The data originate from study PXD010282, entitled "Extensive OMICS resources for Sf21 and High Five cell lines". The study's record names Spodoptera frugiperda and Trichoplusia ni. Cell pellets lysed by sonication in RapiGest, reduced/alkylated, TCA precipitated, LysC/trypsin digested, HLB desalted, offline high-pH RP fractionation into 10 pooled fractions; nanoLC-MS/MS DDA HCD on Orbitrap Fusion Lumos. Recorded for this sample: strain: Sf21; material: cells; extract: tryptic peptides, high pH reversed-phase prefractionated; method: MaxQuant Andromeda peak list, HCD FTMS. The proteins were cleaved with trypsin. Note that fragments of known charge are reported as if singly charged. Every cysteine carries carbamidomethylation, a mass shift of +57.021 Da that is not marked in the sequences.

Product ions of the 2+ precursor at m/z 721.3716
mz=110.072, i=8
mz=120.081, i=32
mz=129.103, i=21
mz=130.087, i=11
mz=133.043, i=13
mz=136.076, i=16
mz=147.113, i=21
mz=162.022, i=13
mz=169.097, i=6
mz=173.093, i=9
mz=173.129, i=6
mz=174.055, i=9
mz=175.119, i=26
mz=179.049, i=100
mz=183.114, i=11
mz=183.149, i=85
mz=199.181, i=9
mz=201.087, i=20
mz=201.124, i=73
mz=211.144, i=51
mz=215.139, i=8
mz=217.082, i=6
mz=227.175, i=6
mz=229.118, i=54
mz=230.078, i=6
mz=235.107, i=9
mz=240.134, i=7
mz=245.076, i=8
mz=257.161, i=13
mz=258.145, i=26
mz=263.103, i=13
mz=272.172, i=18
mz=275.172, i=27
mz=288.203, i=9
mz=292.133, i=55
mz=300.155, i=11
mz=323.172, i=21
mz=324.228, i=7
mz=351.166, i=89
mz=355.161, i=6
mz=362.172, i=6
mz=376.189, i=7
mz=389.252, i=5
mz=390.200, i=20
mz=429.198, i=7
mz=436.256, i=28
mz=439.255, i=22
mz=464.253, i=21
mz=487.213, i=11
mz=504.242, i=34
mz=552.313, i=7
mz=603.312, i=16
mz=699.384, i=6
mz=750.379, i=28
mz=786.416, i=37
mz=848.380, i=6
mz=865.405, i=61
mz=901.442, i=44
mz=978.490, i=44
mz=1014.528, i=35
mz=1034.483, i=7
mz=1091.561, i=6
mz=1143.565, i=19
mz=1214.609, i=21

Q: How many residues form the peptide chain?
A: 13 amino acid residues.

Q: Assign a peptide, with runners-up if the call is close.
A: (pyro)-QAAPLIDFVNDQK
Posterior probability: 98%

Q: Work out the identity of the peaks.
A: 351.166: b4, 865.405: y7, 978.490: y8, 504.242: y4, 120.081: imm(F), 436.256: a5, 750.379: y6, 275.172: y2, 258.145: y2-NH3, 439.255: PLID internal, 323.172: a4, 147.113: y1, 129.103: y1-H2O, 464.253: b5, 390.200: y3, 603.312: y5, 257.161: y2-H2O, 130.087: y1-NH3, 487.213: y4-NH3, 376.189: IDF internal, 324.228: PLI internal, 240.134: AAP internal, 362.172: DFV internal, 848.380: y7-NH3

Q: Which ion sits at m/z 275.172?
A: What appears at m/z 275.172 is y2, namely the last 2 residues (QK), charge 1+.